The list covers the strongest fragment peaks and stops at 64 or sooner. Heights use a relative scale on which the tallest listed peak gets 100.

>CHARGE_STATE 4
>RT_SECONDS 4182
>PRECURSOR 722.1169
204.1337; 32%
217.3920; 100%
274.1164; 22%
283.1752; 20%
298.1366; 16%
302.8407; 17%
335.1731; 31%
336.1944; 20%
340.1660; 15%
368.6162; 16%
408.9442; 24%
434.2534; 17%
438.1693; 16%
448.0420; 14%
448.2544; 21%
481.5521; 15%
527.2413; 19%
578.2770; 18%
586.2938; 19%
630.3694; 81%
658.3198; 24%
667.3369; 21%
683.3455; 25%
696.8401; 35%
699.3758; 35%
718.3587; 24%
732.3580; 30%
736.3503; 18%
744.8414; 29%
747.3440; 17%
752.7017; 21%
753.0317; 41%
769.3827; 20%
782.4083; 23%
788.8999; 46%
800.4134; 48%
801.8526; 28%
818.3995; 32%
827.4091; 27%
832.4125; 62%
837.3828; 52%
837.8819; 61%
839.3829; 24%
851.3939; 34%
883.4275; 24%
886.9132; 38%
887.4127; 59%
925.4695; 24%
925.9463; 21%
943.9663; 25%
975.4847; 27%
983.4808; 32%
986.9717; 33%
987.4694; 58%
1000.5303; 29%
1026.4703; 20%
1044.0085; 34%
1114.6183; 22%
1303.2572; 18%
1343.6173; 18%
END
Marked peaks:
y2	204.1337
b3-H2O	298.1366
y3	335.1731
b8-H2O++	448.2544
b5	586.2938
y6	630.3694
y19+++	658.3198
b6	699.3758
y14++	744.8414
b21+++	752.7017
b21+++ iso1	753.0317
b7-H2O	782.4083
b7	800.4134
y15++	801.8526
y16++	837.3828
y16++ iso1	837.8819
y17++	886.9132
y17++ iso1	887.4127
y19++	986.9717
y19++ iso1	987.4694
b9	1000.5303
Best candidate: VTDRNITLSLVANPSHLEAADPVVMGK with a calcium ion in place of two protons (+37.947 Da); the site is not settled - 40%
Neutral mass: 2884.438 Da

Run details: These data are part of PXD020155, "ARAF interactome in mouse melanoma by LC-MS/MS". Sampled organism(s): Mus musculus. Experimental condition: strain: NRAS-mutated mouse melanoma cells; material: cultured melanoma cells; medium: HAM F-12 with 10% fetal bovine serum; extract: anti-ARAF immunoprecipitation, on-bead tryptic digest. Proteins were subjected to digestion with trypsin. Tandem mass spectra were obtained on Q Exactive HF-X by means of HCD fragmentation.